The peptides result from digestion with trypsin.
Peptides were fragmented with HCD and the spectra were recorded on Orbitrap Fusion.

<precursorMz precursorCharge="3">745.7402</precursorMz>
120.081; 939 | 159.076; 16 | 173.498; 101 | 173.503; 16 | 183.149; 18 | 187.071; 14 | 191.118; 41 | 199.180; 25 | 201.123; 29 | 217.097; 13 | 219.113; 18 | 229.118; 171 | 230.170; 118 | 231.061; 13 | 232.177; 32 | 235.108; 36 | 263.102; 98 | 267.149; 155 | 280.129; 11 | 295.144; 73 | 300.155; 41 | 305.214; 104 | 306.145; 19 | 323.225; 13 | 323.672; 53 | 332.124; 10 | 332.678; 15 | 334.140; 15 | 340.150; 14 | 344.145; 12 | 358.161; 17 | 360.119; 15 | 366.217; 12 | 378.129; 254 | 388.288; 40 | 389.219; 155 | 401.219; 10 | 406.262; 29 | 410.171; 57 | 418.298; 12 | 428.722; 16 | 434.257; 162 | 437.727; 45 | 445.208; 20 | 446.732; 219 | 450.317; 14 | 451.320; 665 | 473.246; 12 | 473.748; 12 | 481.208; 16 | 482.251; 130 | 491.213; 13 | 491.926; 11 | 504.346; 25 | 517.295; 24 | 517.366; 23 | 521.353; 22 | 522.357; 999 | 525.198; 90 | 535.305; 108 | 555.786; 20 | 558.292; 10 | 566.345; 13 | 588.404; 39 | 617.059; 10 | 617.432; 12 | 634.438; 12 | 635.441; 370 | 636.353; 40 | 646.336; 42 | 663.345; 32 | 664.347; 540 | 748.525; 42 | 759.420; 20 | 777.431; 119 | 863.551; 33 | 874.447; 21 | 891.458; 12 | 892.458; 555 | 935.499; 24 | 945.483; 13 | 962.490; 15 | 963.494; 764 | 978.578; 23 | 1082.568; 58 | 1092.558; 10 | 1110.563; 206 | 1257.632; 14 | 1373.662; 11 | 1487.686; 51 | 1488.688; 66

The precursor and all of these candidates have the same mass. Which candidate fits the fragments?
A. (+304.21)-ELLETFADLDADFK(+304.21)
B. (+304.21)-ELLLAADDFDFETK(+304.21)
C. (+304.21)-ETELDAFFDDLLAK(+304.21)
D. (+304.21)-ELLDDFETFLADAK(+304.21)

The peptide is (+304.21)-ETELDAFFDDLLAK(+304.21) (C). Matched b and y ions per candidate: 2 for A, 2 for B, 15 for C and 4 for D.

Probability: 99%
Matched peaks:
y1 +K(+304.21)	451.320
y2 +A	522.357
y3 +L	635.441
y4 +L	748.525
y5 +D	863.551
y6 +D	978.578
b1 +(+304.21)-E	434.257
b2 +T	535.305
b3 +E	664.347
b4 +L	777.431
b5 +D	892.458
b6 +A	963.494
b7 +F	1110.563
b8 +F	1257.632
b10 +DD	1487.686
y2-H2O	504.346
y3-H2O	617.432
b2-H2O	517.295
b3-H2O	646.336
b4-H2O	759.420
b5-H2O	874.447
b6-H2O	945.483
b7-H2O	1092.558
a1	406.262
a3	636.353
a6	935.499
a7	1082.568
int(DA-CO)	159.076
int(DA)	187.071
int(AF-CO)	191.118
int(LD-CO)	201.123
int(AF)	219.113
int(LD)	229.118
int(DD)	231.061
int(FD-CO)	235.108
int(FD)	263.102
int(FF-CO)	267.149
int(FF)	295.144
int(LDA)	300.155
int(DAF)	334.140
int(ELD-H2O)	340.150
int(DDL)	344.145
int(ELD)	358.161
int(FDD)	378.129
int(FFD)	410.171
int(DAFF)	481.208
int(FDDL)	491.213
int(FFDD)	525.198
Imm-F	120.081
intact tag	305.214
b10 isotope	1488.688